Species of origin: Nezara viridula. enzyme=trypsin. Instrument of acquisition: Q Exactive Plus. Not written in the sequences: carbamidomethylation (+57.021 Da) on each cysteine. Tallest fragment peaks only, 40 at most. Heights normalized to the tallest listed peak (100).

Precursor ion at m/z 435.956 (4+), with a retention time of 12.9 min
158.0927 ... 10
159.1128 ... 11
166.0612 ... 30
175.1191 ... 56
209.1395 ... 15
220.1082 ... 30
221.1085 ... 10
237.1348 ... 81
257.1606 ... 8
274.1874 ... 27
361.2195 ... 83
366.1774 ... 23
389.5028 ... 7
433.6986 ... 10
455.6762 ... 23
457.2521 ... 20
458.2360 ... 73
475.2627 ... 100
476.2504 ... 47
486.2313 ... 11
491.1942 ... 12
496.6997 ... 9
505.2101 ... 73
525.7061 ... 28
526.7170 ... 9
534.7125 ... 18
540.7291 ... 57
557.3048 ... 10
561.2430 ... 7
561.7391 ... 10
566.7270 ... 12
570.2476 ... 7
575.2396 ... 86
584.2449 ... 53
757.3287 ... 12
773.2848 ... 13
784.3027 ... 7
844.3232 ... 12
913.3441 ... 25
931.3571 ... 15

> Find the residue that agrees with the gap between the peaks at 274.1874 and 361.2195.
Taking the difference yields 87.0321, in agreement with serine (S), residue mass 87.0320.

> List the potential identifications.
VHEYNNHDASVNSVR - 99%

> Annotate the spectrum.
y(4) at 475.2627 | b(10)-H2O^2+ at 575.2396 | y(3) at 361.2195 | b(2) at 237.1348 | b(8)^2+ at 505.2101 | y(4)-NH3 at 458.2360 | b(9)^2+ at 540.7291 | y(1) at 175.1191 | b(10)^2+ at 584.2449 | y(2) at 274.1874 | b(3) at 366.1774 | y(4)-H2O at 457.2521 | a(2) at 209.1395 | b(6) at 757.3287 | y(1)-NH3 at 158.0927 | y(5)-NH3 at 557.3048 | b(8)-NH3^2+ at 496.6997 | y(2)-NH3 at 257.1606

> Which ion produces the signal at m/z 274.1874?
The ion y(2) accounts for m/z 274.1874: the last 2 residues (VR), charge 1+.

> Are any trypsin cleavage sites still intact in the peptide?
Missed cleavages: none.

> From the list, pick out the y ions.
y1, y2, y3 and y4.

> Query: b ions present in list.
b2, b3, b6, b8, b9 and b10.